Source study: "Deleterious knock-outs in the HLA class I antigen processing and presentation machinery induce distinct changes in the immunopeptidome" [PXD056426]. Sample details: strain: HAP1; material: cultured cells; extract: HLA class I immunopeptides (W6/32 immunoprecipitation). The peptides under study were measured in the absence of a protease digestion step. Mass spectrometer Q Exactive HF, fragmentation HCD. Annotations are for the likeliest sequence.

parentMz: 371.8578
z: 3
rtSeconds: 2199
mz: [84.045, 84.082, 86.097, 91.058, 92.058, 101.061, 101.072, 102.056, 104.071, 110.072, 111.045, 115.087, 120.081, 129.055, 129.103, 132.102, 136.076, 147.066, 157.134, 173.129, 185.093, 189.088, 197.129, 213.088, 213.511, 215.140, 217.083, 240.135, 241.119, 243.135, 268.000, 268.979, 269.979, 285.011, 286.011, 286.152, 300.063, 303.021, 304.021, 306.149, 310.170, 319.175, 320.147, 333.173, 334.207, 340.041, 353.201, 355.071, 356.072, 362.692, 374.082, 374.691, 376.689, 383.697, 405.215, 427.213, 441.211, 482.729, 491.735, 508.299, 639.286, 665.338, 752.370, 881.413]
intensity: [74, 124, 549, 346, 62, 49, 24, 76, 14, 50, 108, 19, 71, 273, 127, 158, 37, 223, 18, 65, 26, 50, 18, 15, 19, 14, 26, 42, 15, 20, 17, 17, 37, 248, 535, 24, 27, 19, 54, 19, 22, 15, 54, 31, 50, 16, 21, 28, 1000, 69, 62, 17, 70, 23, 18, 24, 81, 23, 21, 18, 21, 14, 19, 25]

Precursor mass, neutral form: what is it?
Neutral mass = 3 × (m/z − 1.00728) = 1112.552 Da.

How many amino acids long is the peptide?
9 residues long.

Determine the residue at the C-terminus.
L/I, leucine or isoleucine.

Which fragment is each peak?
mz,ion
132.102,y(1) +L
217.083,b(2) +SE
639.286,b(5) +HRE
320.147,b(5)^2
752.370,b(6) +L
376.689,b(6)^2
881.413,b(7) +E
441.211,b(7)^2
491.735,b(8)^2 +T
215.140,y(2)-18
482.729,b(8)-18^2
189.088,a(2)
84.045,imm. E-18
86.097,imm. L/I
102.056,imm. E
110.072,imm. H

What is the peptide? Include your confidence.
SEHRELETL
Confidence in the match: 98%
Close rivals: none in contention

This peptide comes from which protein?
Centrobin (CNTROB, Q8N137), residues 343 to 351.

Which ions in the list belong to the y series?
y1.